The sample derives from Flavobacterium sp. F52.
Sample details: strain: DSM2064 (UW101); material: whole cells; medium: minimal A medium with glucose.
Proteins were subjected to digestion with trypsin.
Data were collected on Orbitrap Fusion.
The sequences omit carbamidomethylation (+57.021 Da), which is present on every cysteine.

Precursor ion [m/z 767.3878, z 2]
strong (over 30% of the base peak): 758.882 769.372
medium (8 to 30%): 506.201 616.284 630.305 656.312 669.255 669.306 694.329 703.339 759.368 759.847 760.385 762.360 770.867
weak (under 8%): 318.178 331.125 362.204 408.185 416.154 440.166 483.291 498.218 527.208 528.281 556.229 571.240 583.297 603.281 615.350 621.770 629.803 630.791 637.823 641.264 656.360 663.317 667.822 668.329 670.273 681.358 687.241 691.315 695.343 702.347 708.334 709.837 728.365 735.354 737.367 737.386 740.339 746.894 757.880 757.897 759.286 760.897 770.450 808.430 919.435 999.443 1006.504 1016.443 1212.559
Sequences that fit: {"KFDHYLDNPEKK": 0.99}
Chemical formula: C70H104N18O21; Mass error: -0.8 ppm; Intensity explained: 20%; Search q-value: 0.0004; Precursor neutral mass: 1532.761 Da
Matched peaks: 758.88 p-NH3++, 694.33 b11++, 703.34 y11++, 615.35 y5, 621.77 b10-NH3++, 629.80 y10++, 1006.50 y8, 691.32 b5, 1016.44 b8-NH3, 663.32 a5, 919.44 b7, 483.29 y4-H2O